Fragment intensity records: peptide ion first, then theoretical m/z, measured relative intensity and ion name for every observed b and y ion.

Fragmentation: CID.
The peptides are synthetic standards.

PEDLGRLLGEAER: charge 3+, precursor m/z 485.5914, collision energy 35
175.119 <4> "y1"; 227.103 <17> "b2";
304.162 <1> "y2"; 334.672 <5> "b6^2";
342.130 <14> "b3"; 375.199 <7> "y3";
391.214 <6> "b7^2"; 394.219 <1> "y7^2";
447.756 <10> "b8^2"; 455.214 <4> "b4";
472.270 <1> "y8^2"; 476.267 <4> "b9^2";
500.780 <24> "y9^2"; 504.241 <2> "y4";
512.235 <1> "b5"; 540.788 <4> "b10^2";
557.322 <46> "y10^2"; 561.263 <22> "y5";
576.306 <3> "b11^2"; 614.836 <100> "y11^2";
640.828 <3> "b12^2"; 668.336 <2> "b6";
674.347 <3> "y6"; 679.357 <94> "y12^2";
781.420 <3> "b7"; 787.431 <3> "y7";
894.504 <1> "b8"; 951.526 <1> "b9";
1080.568 <1> "b10"; 1151.605 <1> "b11"

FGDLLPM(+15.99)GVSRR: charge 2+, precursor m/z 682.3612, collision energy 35
205.097 <1> "b2"; 320.124 <6> "b3";
331.220 <2> "y2"; 361.192 <1> "y6^2";
409.719 <9> "y7^2"; 418.252 <3> "y3";
433.208 <5> "b4"; 466.261 <4> "y8^2";
517.320 <1> "y4"; 522.803 <100> "y9^2";
546.292 <10> "b5"; 574.342 <3> "y5";
580.316 <11> "y10^2"; 595.305 <2> "b11^2";
608.827 <5> "y11^2"; 643.345 <3> "b6";
721.377 <1> "y6"; 790.380 <1> "b7";
818.430 <8> "y7"; 847.402 <1> "b8";
931.514 <1> "y8"; 946.470 <1> "b9";
1033.502 <1> "b10"; 1044.598 <1> "y9";
1159.625 <1> "y10"; 1189.603 <5> "b11";
1216.647 <2> "y11"

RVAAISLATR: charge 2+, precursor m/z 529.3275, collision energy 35
175.119 <25> "y1"; 256.171 <4> "b5^2";
256.177 <4> "b2"; 274.164 <1> "y5^2";
276.167 <3> "y2"; 327.214 <5> "b3";
347.204 <9> "y3"; 356.229 <5> "b7^2";
391.748 <1> "b8^2"; 398.251 <8> "b4";
442.272 <7> "b9^2"; 460.288 <6> "y4";
511.335 <47> "b5"; 547.320 <19> "y5";
598.367 <20> "b6"; 660.404 <18> "y6";
711.451 <41> "b7"; 731.441 <18> "y7";
782.488 <64> "b8"; 802.478 <60> "y8";
883.536 <53> "b9"; 901.547 <100> "y9"

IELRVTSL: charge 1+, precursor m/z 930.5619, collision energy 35
320.182 <1> "y3"; 356.218 <1> "b3";
419.250 <1> "y4"; 512.319 <7> "b4";
575.351 <7> "y5"; 611.388 <2> "b5";
688.435 <100> "y6"; 712.435 <1> "b6";
799.467 <4> "b7"; 817.478 <22> "y7"

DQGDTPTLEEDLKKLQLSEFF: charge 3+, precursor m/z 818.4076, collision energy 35
244.093 <12> "b2"; 301.114 <3> "b3";
313.155 <6> "y2"; 416.141 <7> "b4";
442.197 <1> "y3"; 506.279 <1> "y8^2";
517.189 <11> "b5"; 529.229 <3> "y4";
570.327 <2> "y9^2"; 614.242 <1> "b6";
626.869 <4> "y10^2"; 642.313 <3> "y5";
684.382 <3> "y11^2"; 715.289 <1> "b7";
721.836 <3> "b13^2"; 748.903 <8> "y12^2";
770.372 <3> "y6"; 785.883 <5> "b14^2";
828.373 <1> "b8"; 842.425 <2> "b15^2";
869.967 <6> "y14^2"; 883.456 <3> "y7";
906.455 <3> "b16^2"; 957.416 <3> "b9";
962.997 <28> "b17^2"; 969.017 <100> "y16^2";
1006.513 <3> "b18^2"; 1011.551 <4> "y8";
1019.541 <68> "y17^2"; 1071.034 <13> "b19^2";
1077.054 <30> "y18^2"; 1086.459 <2> "b10";
1139.646 <1> "y9"; 1144.568 <19> "b20^2";
1169.594 <1> "y20^2"; 1201.485 <2> "b11";
1252.730 <1> "y10"; 1314.570 <1> "b12";
1367.757 <1> "y11"; 1442.665 <1> "b13";
1496.800 <1> "y12"; 1625.842 <1> "y13";
1839.974 <1> "y15"

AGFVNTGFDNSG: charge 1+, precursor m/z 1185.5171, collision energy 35
375.203 <4> "b4"; 392.141 <2> "y4";
489.246 <5> "b5"; 539.210 <3> "y5";
590.293 <20> "b6"; 596.231 <15> "y6";
647.315 <6> "b7"; 697.279 <75> "y7";
794.383 <59> "b8"; 811.322 <100> "y8";
909.410 <85> "b9"; 910.390 <35> "y9";
1023.453 <61> "b10"; 1057.458 <35> "y10";
1110.485 <99> "b11"; 1114.480 <7> "y11"

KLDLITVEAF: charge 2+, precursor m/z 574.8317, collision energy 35
166.086 <13> "y1"; 237.123 <20> "y2";
242.186 <1> "b2"; 292.194 <1> "b5^2";
357.213 <3> "b3"; 366.166 <22> "y3";
392.252 <1> "b7^2"; 456.774 <14> "b8^2";
465.234 <12> "y4"; 470.297 <16> "b4";
492.292 <56> "b9^2"; 566.282 <75> "y5";
583.381 <77> "b5"; 679.366 <11> "y6";
684.429 <16> "b6"; 783.497 <55> "b7";
792.450 <2> "y7"; 907.477 <1> "y8";
912.540 <63> "b8"; 983.577 <100> "b9";
1020.561 <1> "y9"

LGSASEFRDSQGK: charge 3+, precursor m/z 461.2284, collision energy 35
147.113 <1> "y1"; 171.113 <9> "b2";
204.134 <1> "y2"; 210.116 <1> "y4^2";
258.145 <2> "b3"; 329.182 <1> "b4";
332.193 <1> "y3"; 345.680 <1> "y6^2";
416.214 <1> "b5"; 419.214 <27> "y7^2";
419.225 <27> "y4"; 424.717 <1> "b8^2";
482.230 <1> "b9^2"; 483.736 <2> "y8^2";
525.746 <1> "b10^2"; 527.252 <27> "y9^2";
534.252 <1> "y5"; 545.257 <1> "b6";
562.770 <15> "y10^2"; 589.775 <1> "b11^2";
606.286 <62> "y11^2"; 618.286 <1> "b12^2";
634.797 <100> "y12^2"; 690.353 <1> "y6";
692.325 <1> "b7"; 837.421 <1> "y7"

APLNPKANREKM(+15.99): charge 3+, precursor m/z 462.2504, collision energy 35
166.053 <8> "y1"; 169.097 <5> "b2";
212.099 <1> "y3^2"; 282.181 <2> "b3";
290.150 <1> "y4^2"; 294.148 <1> "y2";
311.190 <1> "b6^2"; 382.690 <3> "y6^2";
396.224 <9> "b4"; 403.730 <1> "b8^2";
446.737 <14> "y7^2"; 481.780 <1> "b9^2";
495.263 <21> "y8^2"; 552.285 <23> "y9^2";
579.292 <3> "y4"; 608.827 <87> "y10^2";
610.349 <100> "b11^2"; 621.372 <2> "b6";
657.353 <28> "y11^2"; 693.335 <1> "y5";
764.372 <1> "y6"; 806.452 <1> "b8";
892.467 <1> "y7"; 1103.563 <1> "y9"